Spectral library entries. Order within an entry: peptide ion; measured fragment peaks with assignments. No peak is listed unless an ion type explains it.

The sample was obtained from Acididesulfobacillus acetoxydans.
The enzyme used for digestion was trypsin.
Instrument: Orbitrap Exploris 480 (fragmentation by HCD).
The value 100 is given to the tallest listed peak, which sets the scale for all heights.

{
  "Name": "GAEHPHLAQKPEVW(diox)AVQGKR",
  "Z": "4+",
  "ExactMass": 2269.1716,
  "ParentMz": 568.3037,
  "peaks": [[101.072, 25, "a2"], [102.056, 13, "E immonium"], [110.072, 31, "H immonium"], [129.067, 17, "b2"], [175.120, 25, "y1"], [227.105, 26, "internal PE"], [235.120, 25, "internal HP"], [236.141, 16, "y4-NH3 2+"], [294.188, 16, "y5 2+"], [315.143, 16, "b6 2+"], [326.172, 17, "internal PEV"], [329.707, 34, "y6 2+"], [360.237, 34, "y3"], [367.173, 25, "a4"], [395.169, 37, "b4"], [407.206, 14, "b8 2+"], [488.297, 100, "y4"], [538.266, 19, "b14 3+"], [544.244, 23, "internal PEVW(diox)"], [561.947, 13, "b15 3+"], [562.279, 20, "b15 3+ iso1"], [563.803, 19, "p-H2O 4+"], [564.050, 32, "p-NH3 4+"], [587.366, 51, "y5"], [592.320, 14, "y10-H2O 2+"], [592.812, 16, "y10-NH3 2+"], [601.323, 36, "y10 2+"], [626.010, 23, "y16 3+"], [629.280, 26, "b6"], [648.331, 18, "b12 2+"], [658.401, 95, "y6"], [697.867, 30, "b13 2+"], [742.362, 15, "b7"], [806.901, 23, "b14 2+"], [807.402, 28, "b14 2+ iso1"], [813.407, 17, "b8"], [842.417, 13, "b15 2+"], [876.471, 16, "y7"], [941.466, 27, "b9"]]
}
Conf.: 0.90

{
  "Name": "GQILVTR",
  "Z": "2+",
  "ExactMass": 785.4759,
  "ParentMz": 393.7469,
  "peaks": [[112.088, 7, "R-NH3 immonium"], [158.093, 8, "a2"], [169.062, 32, "b2-NH3"], [175.120, 35, "y1"], [186.088, 80, "b2"], [259.143, 7, "y2-NH3"], [276.168, 12, "y2"], [282.148, 3, "b3-NH3"], [299.174, 9, "b3"], [356.232, 4, "y6-H2O 2+"], [375.237, 42, "y3"], [488.322, 91, "y4"], [601.407, 100, "y5"], [712.444, 6, "y6-NH3"]]
}
Conf.: 0.99

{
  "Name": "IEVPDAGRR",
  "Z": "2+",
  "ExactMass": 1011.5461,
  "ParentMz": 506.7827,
  "peaks": [[112.087, 5, "R-NH3 immonium"], [175.120, 26, "y1"], [213.089, 3, "internal PD"], [215.140, 26, "a2"], [230.144, 38, "y4 2+"], [243.135, 100, "b2"], [287.658, 2, "y5 2+"], [312.156, 4, "internal VPD"], [327.672, 9, "y6-NH3 2+"], [336.185, 75, "y6 2+"], [342.204, 12, "b3"], [371.215, 5, "y3-NH3"], [377.206, 4, "y7-NH3 2+"], [385.719, 83, "y7 2+"], [442.254, 4, "y4-NH3"], [450.241, 14, "y8 2+"], [459.281, 27, "y4"], [497.248, 10, "internal PDAGR"], [554.285, 3, "b5"], [557.282, 4, "y5-NH3"], [574.306, 5, "y5"], [653.353, 14, "y6-H2O"], [654.336, 28, "y6-NH3"], [671.362, 63, "y6"], [752.414, 2, "y7-H2O"], [753.406, 9, "y7-NH3"], [770.431, 9, "y7"], [838.438, 6, "b8"], [881.464, 3, "y8-H2O"], [882.450, 4, "y8-NH3"]]
}
Conf.: 0.99

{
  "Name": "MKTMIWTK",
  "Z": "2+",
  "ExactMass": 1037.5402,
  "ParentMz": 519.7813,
  "peaks": [[104.053, 18, "M immonium"], [129.103, 100, "y1-H2O"], [130.087, 5, "y1-NH3"], [147.114, 9, "y1"], [159.093, 3, "W immonium"], [243.117, 4, "b2-NH3"], [248.162, 8, "y2"], [260.144, 11, "b2"], [346.181, 8, "internal TMI"], [361.192, 7, "b3"], [434.243, 21, "y3"], [445.749, 6, "y7-NH3 2+"], [454.262, 10, "y7 2+"], [510.777, 4, "p-H2O 2+"], [532.266, 5, "internal TMIW"], [547.327, 7, "y4"], [678.369, 13, "y5"], [761.402, 8, "y6-H2O"], [779.416, 61, "y6"], [889.497, 4, "y7-H2O"]]
}
Conf.: 0.99